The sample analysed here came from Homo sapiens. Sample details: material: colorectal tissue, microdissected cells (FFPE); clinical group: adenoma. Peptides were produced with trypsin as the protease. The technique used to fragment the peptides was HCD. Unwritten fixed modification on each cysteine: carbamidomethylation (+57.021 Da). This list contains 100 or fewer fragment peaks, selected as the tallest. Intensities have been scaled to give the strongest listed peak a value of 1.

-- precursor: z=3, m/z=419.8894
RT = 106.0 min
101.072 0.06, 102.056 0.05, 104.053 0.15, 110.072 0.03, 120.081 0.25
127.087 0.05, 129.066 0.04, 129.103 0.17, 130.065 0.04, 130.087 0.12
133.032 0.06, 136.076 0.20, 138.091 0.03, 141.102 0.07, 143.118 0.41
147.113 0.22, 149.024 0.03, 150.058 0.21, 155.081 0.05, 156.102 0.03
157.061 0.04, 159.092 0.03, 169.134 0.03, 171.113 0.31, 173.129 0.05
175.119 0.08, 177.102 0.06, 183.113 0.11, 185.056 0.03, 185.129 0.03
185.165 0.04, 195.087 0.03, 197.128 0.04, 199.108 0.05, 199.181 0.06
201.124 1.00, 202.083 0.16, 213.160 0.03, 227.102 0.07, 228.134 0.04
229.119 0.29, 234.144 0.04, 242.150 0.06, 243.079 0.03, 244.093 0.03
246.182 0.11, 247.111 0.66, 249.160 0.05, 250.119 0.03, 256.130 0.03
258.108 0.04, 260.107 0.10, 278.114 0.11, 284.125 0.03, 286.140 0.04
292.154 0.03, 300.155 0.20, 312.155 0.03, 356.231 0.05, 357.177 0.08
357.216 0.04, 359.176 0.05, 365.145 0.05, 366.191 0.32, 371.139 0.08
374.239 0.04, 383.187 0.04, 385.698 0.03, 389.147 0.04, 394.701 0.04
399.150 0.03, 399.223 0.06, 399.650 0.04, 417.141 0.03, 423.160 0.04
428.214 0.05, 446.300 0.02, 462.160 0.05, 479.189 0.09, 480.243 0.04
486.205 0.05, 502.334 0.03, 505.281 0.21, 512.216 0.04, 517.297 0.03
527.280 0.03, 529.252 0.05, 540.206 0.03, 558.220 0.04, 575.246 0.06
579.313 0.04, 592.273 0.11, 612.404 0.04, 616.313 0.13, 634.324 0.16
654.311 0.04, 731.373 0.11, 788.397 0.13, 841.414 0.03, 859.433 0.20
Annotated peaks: 147.113 [y1]; 246.182 [y2]; 374.239 [y3]; 505.281 [y4]; 634.324 [y5]; 731.373 [y6]; 366.191 [y6^2]; 788.397 [y7]; 394.701 [y7^2]; 859.433 [y8]; 229.119 [b2]; 300.155 [b3]; 399.223 [b4]; 527.280 [b6]; 129.103 [y1-H2O]; 130.087 [y1-NH3]; 356.231 [y3-H2O]; 357.216 [y3-NH3]; 616.313 [y5-H2O]; 385.698 [y7-H2O^2]; 201.124 [a2]; 228.134 [internal-VAG]; 242.150 [internal-AVA]; 284.125 [internal-GPE]; 359.176 [internal-MQV]; 371.139 [internal-EMQ-H2O]; 389.147 [internal-EMQ]; 486.205 [internal-PEMQ]; 101.072 [Q immonium]; 102.056 [E immonium]; 104.053 [M immonium]
Sequences that fit:
1. DLAVAGPEMQVK, almost certain
Theoretical neutral mass: 1256.6435 Da | Share of listed intensity explained: 46% | Source protein: Major vault protein (MVP, Q14764) | Position in protein: 809-820 | Protein's organism: Homo sapiens | Measured neutral mass: 1256.646 Da | Order not shown by the fragments: D1-L2